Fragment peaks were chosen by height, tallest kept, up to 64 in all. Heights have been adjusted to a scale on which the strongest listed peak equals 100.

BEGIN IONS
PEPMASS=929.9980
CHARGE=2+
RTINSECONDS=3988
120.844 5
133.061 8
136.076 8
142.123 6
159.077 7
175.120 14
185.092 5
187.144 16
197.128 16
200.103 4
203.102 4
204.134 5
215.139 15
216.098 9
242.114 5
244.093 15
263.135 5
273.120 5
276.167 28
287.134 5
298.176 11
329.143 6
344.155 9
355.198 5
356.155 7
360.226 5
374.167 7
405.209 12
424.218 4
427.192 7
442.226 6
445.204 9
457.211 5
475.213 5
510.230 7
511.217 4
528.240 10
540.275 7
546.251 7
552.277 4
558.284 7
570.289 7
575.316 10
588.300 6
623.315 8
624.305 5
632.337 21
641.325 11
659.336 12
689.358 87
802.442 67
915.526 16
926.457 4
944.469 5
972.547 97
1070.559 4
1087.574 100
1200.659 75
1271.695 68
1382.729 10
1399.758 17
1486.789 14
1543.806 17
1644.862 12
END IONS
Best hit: ITTGSQALDGLLGGGIETR
Posterior probability: 0.99
Modifications: none | Molecular formula: C78H135N23O29 | Calculated monoisotopic mass: 1857.9796 Da | Precursor error: +1.0 ppm | Cleavages seen: 16 of 18 | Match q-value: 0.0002 | Observed mass: 1857.981 Da | Order not fixed by the main ion series: I1-T2, G15-I16
Annotated peaks: internal TG (159.08); y1 (175.12); internal TT-H2O (185.09); a2 (187.14); b2-H2O (197.13); internal QA (200.10); internal TT (203.10); b2 (215.14); internal SQ (216.10); internal GSQ (273.12); y2 (276.17); internal SQA (287.13); b3-H2O (298.18); internal GSQA (344.16); b4-H2O (355.20); internal TGSQ (374.17); y3 (405.21); b5-H2O (442.23); y5-NH3 (558.28); b6-H2O (570.29); y5 (575.32); b6 (588.30); y6 (632.34); b7-H2O (641.33); b7 (659.34); y7 (689.36); y8 (802.44); y9 (915.53); b10-H2O (926.46); b10 (944.47); y10 (972.55); y11 (1087.57); y12 (1200.66); y13 (1271.70); y14-NH3 (1382.73); y14 (1399.76); y15 (1486.79); y16 (1543.81); y17 (1644.86)

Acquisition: Sample conditions: organism: Metallosphaera javensis and Candidatus Micrarchaeota ARM-1; material: whole cells; treatment: co-culture with symbiont ARM-1. Protease for the digest: trypsin. Fragmentation was carried out by HCD, with Orbitrap Exploris 480 as the instrument.